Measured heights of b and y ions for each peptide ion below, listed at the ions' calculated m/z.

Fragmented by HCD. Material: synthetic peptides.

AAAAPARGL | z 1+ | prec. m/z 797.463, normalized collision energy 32
143.081,11 "b2+"
214.119,65 "b3+"
285.156,37 "b4+"
345.224,10 "y3+"
382.208,25 "b5+"
453.246,7 "b6+"
513.314,57 "y5+"
584.352,22 "y6+"
609.347,100 "b7+"
655.389,15 "y7+"
666.368,18 "b8+"

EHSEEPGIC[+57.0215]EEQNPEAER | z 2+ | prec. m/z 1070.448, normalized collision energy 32
175.119,12 "y1+"
267.109,71 "b2+"
304.162,5 "y2+"
354.141,21 "b3+"
375.199,13 "y3+"
483.183,22 "b4+"
504.241,2 "y4+"
601.294,28 "y5+"
612.226,45 "b5+"
709.279,2 "b6+"
715.337,9 "y6+"
764.838,11 "y13++"
766.300,3 "b7+"
843.396,10 "y7+"
879.384,6 "b8+"
972.438,12 "y8+"
1005.927,7 "y17++"
1039.415,2 "b9+"
1101.481,8 "y9+"
1168.458,3 "b10+"
1261.511,33 "y10+"
1297.500,2 "b11+"
1425.559,2 "b12+"
1431.617,9 "y12+"
1528.670,100 "y13+"
1539.602,2 "b13+"
1657.712,11 "y14+"
1786.755,5 "y15+"
1873.787,12 "y16+"

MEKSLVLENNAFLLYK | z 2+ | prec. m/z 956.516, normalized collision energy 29
147.113,14 "y1+"
261.090,12 "b2+"
310.176,35 "y2+"
389.185,15 "b3+"
423.260,24 "y3+"
476.217,30 "b4+"
536.344,21 "y4+"
589.301,30 "b5+"
683.413,15 "y5+"
688.370,49 "b6+"
754.450,10 "y6+"
801.454,19 "b7+"
826.475,45 "y14++"
868.493,11 "y7+"
890.996,4 "y15++"
930.496,11 "b8+"
982.536,31 "y8+"
1111.578,46 "y9+"
1224.662,100 "y10+"
1323.731,68 "y11+"
1376.688,7 "b12+"
1436.815,23 "y12+"
1489.772,6 "b13+"
1523.847,42 "y13+"
1602.856,11 "b14+"
1651.942,5 "y14+"